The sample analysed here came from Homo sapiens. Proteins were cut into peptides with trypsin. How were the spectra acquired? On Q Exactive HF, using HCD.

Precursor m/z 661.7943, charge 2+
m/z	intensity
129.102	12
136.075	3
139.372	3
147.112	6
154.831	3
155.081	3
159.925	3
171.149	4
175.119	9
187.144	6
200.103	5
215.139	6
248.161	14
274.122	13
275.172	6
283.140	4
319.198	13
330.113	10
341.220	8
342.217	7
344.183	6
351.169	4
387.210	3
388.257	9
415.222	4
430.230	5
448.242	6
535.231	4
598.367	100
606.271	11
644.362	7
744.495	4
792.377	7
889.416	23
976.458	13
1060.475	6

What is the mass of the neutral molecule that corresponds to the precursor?
By the relation M = (m/z − 1.00728) × 2, M is 1321.574 Da.

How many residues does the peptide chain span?
12 residues in total.

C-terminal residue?
Arginine, symbol R.

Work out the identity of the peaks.
889.42 y8, 976.46 y9, 606.27 y5, 330.11 b3-NH3, 175.12 y1, 792.38 y7, 200.10 b2, 283.14 b3-CH4SO, 535.23 y4

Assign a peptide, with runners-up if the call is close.
QAM[Oxidation]SPSVAEC[Carbamidomethyl]AR
How sure: 99%

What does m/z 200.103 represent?
The ion b2 accounts for m/z 200.103: the first 2 residues (QA), charge 1+.

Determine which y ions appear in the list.
y1, y4, y5, y7, y8 and y9.

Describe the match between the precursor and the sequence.
Referenced to the computed m/z of 661.7950, the error is -1.1 ppm.